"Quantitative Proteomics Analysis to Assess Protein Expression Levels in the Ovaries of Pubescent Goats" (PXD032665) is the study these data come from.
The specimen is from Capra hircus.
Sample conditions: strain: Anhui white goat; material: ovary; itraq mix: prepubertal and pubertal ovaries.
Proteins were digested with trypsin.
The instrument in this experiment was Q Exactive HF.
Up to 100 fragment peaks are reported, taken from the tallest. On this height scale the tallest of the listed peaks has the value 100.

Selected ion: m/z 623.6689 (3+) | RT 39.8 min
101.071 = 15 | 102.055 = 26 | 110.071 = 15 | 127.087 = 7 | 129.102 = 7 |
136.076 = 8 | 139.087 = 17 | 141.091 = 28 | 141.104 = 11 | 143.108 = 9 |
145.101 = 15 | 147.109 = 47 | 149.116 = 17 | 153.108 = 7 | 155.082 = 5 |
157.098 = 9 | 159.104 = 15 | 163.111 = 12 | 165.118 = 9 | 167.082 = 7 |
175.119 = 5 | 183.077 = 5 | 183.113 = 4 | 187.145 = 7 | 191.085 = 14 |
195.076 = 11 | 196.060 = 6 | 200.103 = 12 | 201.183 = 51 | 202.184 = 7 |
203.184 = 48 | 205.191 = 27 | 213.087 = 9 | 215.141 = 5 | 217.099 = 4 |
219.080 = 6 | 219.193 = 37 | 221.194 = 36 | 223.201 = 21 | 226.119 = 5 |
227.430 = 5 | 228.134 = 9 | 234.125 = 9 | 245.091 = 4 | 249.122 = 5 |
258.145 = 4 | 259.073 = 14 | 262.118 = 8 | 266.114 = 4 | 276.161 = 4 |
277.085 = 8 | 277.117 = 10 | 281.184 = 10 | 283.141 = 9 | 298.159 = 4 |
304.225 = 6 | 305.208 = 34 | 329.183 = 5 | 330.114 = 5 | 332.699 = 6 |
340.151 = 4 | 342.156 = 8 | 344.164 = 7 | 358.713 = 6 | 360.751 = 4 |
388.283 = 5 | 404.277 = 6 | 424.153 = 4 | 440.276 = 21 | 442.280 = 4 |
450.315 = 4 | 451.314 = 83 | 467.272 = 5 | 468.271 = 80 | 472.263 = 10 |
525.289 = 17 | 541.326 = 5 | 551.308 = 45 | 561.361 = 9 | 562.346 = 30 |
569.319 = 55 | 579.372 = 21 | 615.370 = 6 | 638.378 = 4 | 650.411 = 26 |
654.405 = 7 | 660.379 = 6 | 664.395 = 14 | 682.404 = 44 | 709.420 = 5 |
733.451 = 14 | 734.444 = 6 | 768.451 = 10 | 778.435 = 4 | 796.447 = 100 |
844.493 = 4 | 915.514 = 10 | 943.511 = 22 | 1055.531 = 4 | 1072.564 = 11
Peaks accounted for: {"b4": 796.45, "y1": 451.31, "b1": 468.27, "b2": 569.32, "b2-H2O": 551.31, "b3": 682.40, "cleaved tag": 305.21, "y2-NH3": 562.35, "y3": 650.41, "imm(E)": 102.06, "b5": 943.51, "y2": 579.37, "a1": 440.28, "imm(Q)": 101.07, "b3-H2O": 664.40, "b6": 1072.56, "a5": 915.51, "a4": 768.45, "y2-H2O": 561.36, "imm(Y)": 136.08, "a3": 654.41, "a2": 541.33, "b4-H2O": 778.44, "int. FEM[Oxidation]": 424.15, "b6-NH3": 1055.53}
Putative peptide: [iTRAQ8plex]-YTLNFEM[Oxidation]AQK[iTRAQ8plex]
Conf.: 99%
Modified residues: an iTRAQ 8-plex tag on the N-terminus, oxidation on M7 and an iTRAQ 8-plex tag on K10 | Mass error: -6.1 ppm | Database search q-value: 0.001 | Neutral mass: 1867.985 Da